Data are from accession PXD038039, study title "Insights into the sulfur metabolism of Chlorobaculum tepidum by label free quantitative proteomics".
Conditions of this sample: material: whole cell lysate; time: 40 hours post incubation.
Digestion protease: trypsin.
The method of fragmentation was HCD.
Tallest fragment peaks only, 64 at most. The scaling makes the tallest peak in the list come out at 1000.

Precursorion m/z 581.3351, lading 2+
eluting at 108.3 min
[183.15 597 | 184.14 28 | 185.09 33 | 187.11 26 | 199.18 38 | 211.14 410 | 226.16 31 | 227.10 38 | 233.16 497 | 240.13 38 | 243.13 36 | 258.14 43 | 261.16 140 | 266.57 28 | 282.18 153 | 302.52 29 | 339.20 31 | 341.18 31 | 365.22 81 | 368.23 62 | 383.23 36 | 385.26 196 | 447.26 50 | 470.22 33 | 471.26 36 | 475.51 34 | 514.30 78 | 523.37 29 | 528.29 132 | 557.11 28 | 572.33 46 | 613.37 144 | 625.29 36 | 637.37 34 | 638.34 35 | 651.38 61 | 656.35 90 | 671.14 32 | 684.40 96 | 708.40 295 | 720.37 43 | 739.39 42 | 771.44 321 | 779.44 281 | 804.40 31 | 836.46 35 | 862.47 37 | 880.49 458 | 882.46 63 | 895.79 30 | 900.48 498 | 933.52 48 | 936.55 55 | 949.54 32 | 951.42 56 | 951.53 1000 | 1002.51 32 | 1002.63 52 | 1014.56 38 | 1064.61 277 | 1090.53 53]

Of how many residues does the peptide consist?
Length: 11 residues.

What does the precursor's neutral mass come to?
In daltons, 1160.656, from (m/z − 1.00728) × 2.

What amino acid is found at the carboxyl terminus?
Arginine (R).

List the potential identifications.
PLATAGSLLYR, probability 0.99

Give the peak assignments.
183.15 a2, 211.14 b2, 240.13 int(GSL-H2O), 258.14 int(GSL), 282.18 b3, 365.22 b4-H2O, 383.23 b4, 572.33 precursor-H2O++, 651.38 y5, 708.40 y6, 779.44 y7, 880.49 y8, 933.52 y9-H2O, 951.53 y9, 1064.61 y10

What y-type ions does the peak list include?
y5, y6, y7, y8, y9 and y10.

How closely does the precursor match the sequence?
Error +0.2 ppm vs. calculated m/z 581.3350.